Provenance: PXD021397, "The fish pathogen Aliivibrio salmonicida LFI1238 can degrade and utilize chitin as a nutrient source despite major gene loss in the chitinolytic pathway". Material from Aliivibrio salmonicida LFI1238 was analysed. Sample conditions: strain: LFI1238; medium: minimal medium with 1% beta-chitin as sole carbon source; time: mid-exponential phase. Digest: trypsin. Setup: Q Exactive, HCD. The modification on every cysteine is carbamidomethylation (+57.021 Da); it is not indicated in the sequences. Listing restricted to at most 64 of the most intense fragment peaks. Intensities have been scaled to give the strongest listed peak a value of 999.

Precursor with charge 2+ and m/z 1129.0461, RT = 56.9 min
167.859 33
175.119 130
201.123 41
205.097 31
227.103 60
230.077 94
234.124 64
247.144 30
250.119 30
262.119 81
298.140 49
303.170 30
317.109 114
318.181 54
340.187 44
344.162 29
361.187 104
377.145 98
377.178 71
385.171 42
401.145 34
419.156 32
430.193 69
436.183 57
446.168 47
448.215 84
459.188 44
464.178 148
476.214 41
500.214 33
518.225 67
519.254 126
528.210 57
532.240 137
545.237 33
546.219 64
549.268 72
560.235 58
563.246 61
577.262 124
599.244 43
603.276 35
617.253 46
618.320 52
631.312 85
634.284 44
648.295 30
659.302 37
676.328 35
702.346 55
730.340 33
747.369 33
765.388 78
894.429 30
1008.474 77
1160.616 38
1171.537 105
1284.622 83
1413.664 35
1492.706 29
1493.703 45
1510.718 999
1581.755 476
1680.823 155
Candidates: {"LSDNFVAPELYNEFVAASDR": "near certain"}
Theoretical neutral mass: 2256.0699 Da
Precursor error: +3.4 ppm
Matched intensity: 77%
Protein match: Methionine--tRNA ligase (metG, B6EIY5)
Location: 408-427
Observed mass: 2256.078 Da
Order not shown by the fragments: L1-S2, D3-N4, S18-D19
Matched peaks:
ion	m/z
y1	175.119
b2	201.123
int. PE	227.103
int. DN	230.077
int. NF-CO	234.124
int. FV	247.144
int. NF	262.119
b3-H2O	298.140
int. SDN	317.109
int. FVA	318.181
int. PEL	340.187
int. NFV	361.187
int. DNF	377.145
y3	377.178
b4	430.193
y4	448.215
int. SDNF	464.178
int. DNFV	476.214
y5	519.254
a5	549.268
b5-NH3	560.235
b5	577.262
y6	618.320
b6-NH3	659.302
b6	676.328
b7-NH3	730.340
b7	747.369
y7	765.388
y8	894.429
y9	1008.474
y10	1171.537
y11	1284.622
y12	1413.664
b13	1492.706
y13-NH3	1493.703
y13	1510.718
y14	1581.755
y15	1680.823